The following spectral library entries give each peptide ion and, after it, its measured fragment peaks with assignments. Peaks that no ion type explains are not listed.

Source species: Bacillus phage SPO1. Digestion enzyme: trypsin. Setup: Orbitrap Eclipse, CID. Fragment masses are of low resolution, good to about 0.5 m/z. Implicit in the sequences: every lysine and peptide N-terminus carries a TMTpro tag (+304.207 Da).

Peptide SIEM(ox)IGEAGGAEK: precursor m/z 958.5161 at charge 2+
451.3 374 y1
580.1 155 y2
708.2 175 y4
765.3 864 y5
781.0 328 b4
836.2 718 y6
837.2 174 y6 iso1
1022.3 999 y8
1080.3 478 b7
1151.3 330 b8
Match probability: 99%

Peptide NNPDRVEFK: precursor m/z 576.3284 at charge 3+
451.3 312 b5++ or y1
491.5 999 y5++
533.0 115 b2
565.2 194 b7++
598.1 215 y2
599.2 60 y2 iso1
638.8 78 b8++
745.1 348 b4
746.0 70 b4 iso1
826.2 86 y4
Match probability: 99%